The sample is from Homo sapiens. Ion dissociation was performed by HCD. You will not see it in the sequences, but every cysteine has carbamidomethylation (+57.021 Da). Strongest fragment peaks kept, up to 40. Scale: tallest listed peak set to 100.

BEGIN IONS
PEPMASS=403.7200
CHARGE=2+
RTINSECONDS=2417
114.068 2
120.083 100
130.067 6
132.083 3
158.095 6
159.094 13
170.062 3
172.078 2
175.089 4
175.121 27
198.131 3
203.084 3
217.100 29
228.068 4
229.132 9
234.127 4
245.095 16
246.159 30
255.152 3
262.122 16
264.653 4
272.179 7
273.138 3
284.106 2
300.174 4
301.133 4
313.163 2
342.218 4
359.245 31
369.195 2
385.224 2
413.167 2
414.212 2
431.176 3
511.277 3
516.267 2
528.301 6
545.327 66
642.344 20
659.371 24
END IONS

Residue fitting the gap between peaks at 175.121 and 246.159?
Spacing 71.038 -> alanine (A), residue mass 71.037.

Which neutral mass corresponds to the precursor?
With 1.00728 as the proton mass, (m/z − 1.00728) × 2 = 805.425 Da.

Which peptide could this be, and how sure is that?
FNWLAR, probability 0.99

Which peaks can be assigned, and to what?
mz,ion
120.083,imm F
158.095,y1-NH3
159.094,imm W
175.121,y1
229.132,y2-NH3
234.127,a2
245.095,b2-NH3
246.159,y2
262.122,b2
264.653,y4-NH3++
272.179,WL-CO internal
273.138,NW-CO internal
300.174,WL internal
301.133,NW internal
342.218,y3-NH3
359.245,y3
431.176,b3-NH3
528.301,y4-NH3
545.327,y4
642.344,y5-NH3
659.371,y5

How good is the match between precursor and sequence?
+2.4 ppm, based on a calculated m/z of 403.7190.

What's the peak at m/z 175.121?
The peak at m/z 175.121 is the ion y1, which here means the last residue (R), charge 1+.

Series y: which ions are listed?
y1, y2, y3, y4 and y5.